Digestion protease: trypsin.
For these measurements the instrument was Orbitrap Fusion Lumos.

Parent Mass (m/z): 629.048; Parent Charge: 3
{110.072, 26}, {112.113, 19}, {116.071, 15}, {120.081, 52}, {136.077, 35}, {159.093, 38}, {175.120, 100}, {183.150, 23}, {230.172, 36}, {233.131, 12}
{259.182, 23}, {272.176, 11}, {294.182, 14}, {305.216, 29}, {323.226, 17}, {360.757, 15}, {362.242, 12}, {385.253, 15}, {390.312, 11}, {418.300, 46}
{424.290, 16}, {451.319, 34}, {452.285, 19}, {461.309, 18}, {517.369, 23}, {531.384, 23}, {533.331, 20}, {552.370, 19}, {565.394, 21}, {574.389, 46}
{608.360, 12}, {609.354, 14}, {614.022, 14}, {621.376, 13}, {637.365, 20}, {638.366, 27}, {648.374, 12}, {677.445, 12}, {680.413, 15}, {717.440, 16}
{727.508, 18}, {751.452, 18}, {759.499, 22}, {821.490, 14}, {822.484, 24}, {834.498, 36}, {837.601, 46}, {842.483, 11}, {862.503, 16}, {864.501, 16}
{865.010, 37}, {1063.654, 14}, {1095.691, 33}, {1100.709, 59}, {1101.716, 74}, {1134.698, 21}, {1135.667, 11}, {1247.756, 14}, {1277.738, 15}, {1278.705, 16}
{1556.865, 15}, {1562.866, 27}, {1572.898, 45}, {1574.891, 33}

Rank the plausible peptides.
(+304.21)-FWLAVEDLK(+304.21)R (99%)

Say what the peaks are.
ion	m/z
y1	175.12
y3^2	360.76
y6	1063.65
y7	1134.70
y8	1247.76
y9^2	717.44
b1	452.29
b2	638.37
b3	751.45
b4	822.48
b8	1278.71
a1	424.29
immonium F	120.08
immonium W	159.09
tag ion	305.22

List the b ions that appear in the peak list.
b1, b2, b3, b4 and b8.

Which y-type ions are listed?
y1, y3, y6, y7, y8 and y9.